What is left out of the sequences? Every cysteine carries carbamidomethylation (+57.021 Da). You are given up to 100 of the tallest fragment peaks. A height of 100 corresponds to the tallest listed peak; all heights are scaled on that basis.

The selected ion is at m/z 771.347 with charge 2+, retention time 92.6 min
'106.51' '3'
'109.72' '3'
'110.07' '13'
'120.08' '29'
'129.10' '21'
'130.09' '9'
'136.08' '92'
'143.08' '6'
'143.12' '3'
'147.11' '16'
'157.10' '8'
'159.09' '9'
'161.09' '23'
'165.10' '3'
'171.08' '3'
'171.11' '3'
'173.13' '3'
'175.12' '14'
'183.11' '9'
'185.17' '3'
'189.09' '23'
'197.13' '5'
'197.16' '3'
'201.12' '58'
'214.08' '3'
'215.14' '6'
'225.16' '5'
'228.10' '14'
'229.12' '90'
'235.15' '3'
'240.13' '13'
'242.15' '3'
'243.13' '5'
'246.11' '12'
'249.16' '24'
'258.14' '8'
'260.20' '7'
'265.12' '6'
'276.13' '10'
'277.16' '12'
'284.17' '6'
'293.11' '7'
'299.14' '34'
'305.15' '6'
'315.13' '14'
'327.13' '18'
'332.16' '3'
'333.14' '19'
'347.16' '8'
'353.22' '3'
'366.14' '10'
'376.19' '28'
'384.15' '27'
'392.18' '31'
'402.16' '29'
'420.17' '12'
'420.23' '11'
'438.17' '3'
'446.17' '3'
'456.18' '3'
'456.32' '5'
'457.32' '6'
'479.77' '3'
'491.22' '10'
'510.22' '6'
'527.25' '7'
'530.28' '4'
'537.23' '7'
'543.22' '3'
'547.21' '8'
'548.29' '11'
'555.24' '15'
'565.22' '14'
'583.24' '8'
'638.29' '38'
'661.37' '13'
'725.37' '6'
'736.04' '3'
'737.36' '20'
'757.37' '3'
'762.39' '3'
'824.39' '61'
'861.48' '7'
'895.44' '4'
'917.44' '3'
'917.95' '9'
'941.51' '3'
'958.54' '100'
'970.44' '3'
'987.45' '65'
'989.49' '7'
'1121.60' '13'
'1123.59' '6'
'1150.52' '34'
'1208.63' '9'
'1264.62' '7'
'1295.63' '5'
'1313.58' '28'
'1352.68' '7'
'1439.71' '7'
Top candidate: VEYYYSVFDSNR
Chance of being right: 99%
Other possibilities: none
Mods: none
Monoisotopic mass: 1540.6834 Da
Cleavages seen: 9 of 11
Protein: Nuclear transport factor 2 (NEMVEDRAFT_v1g111102, A7SAM4)
Species: Nematostella vectensis
Neutral mass: 1540.679 Da
Residues whose order the peaks leave open: V1-E2, S10-N11
Assignments: 120.08 is immonium F, 136.08 is immonium Y, 175.12 is y1, 201.12 is a2, 229.12 is b2, 265.12 is internal EY-28, 293.11 is internal EY, 299.14 is internal YY-28, 327.13 is internal YY, 376.19 is y3, 392.18 is b3, 438.17 is internal EYY-18, 456.18 is internal EYY, 491.22 is y4, 527.25 is a4, 537.23 is b4-18, 555.24 is b4, 638.29 is y5, 737.36 is y6, 824.39 is y7, 987.45 is y8, 1150.52 is y9, 1313.58 is y10

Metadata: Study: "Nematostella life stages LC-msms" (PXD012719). The sample originates from Nematostella vectensis. Enzyme used for proteolysis: trypsin. The mass spectrometer used was Q Exactive, with HCD as the fragmentation method.